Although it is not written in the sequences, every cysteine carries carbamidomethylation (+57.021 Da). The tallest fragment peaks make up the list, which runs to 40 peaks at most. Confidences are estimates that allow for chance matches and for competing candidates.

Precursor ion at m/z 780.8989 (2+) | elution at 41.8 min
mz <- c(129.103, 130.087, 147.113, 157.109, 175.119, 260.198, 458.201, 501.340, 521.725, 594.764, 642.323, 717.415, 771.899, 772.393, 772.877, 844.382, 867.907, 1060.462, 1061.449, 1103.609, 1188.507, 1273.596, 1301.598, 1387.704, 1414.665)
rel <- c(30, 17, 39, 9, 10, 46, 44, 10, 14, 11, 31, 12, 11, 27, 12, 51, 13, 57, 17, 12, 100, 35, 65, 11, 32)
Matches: {"RGEDAISDSEQILK": 0.99}
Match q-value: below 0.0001
Protein: Anthranilate synthase (trpE, Q57BU9)
Protein positions: 335-348
Neutral mass: 1559.783 Da
Order not shown by the fragments: R1-D4, A5-I6, S7-D8, S9-E10
Fragment ions: 129.103 is y1-H2O, 130.087 is y1-NH3, 147.113 is y1, 260.198 is y2, 458.201 is b4, 501.340 is y4, 521.725 is b10-H2O(2+), 594.764 is b11(2+), 642.323 is b6, 717.415 is y6, 771.899 is p-H2O(2+), 772.393 is p-NH3(2+), 844.382 is b8, 1060.462 is b10, 1103.609 is y10, 1188.507 is b11, 1301.598 is b12

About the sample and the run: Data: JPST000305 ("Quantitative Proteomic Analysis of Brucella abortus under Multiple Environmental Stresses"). Sampled organism(s): Brucella abortus. Sample conditions: strain: 104-M; material: cells. Digestion: trypsin. Instrument of acquisition: Q Exactive.